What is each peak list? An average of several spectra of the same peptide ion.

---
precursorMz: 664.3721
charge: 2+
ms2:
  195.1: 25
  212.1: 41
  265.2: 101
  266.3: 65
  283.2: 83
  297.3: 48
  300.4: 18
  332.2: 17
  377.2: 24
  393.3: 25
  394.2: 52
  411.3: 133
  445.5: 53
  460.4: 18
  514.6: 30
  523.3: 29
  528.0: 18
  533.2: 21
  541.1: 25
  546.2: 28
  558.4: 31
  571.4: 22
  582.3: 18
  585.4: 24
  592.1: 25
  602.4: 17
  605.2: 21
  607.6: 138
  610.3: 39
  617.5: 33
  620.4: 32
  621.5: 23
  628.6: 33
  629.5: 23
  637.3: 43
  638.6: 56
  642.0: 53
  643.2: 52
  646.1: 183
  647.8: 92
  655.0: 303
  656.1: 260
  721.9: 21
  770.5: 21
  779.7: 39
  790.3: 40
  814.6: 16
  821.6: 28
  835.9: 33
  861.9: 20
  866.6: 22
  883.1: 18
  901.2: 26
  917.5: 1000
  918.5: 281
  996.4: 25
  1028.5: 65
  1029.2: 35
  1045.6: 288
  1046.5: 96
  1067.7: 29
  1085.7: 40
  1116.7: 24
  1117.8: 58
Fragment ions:
| m/z | ion |
|---|---|
| 332.2 | y3 +ANK |
| 445.5 | y4 +L |
| 558.4 | y5 +I |
| 917.5 | y8 +PVY |
| 1045.6 | y9 +Q |
| 1116.7 | y10 +A |
| 212.1 | b2 +NP |
| 283.2 | b3 +A |
| 411.3 | b4 +Q |
| 770.5 | b7 +PVY |
| 1067.7 | b10 +ILA |
| 195.1 | b2-NH3 |
| 265.2 | b3-H2O |
| 393.3 | b4-H2O |
| 394.2 | b4-NH3 |
| 866.6 | b8-NH3 |
| 607.6 | y11²⁺ or b6 |
| 655.0 | parent-H2O²⁺ |
| 918.5 | y8 M+1 |
| 1046.5 | y9 M+1 |
Possible sequences:
#1 NPAQPVYILANK, 99%
Mods: none | Explained intensity: 60% | Bond coverage: 7 of 11 | From protein: Probable Dol-P-Man:Man(7)GlcNAc(2)-PP-Dol alpha-1,6-mannosyltransferase (alg12, Q9USD4) | Protein positions: 470-481 | Organism: Schizosaccharomyces pombe | Order not shown by the fragments: N1-P2, P5-Y7, N11-K12

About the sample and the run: Derived from Schizosaccharomyces pombe. Fragmentation = CID. Fragment tolerance: 0.5 m/z.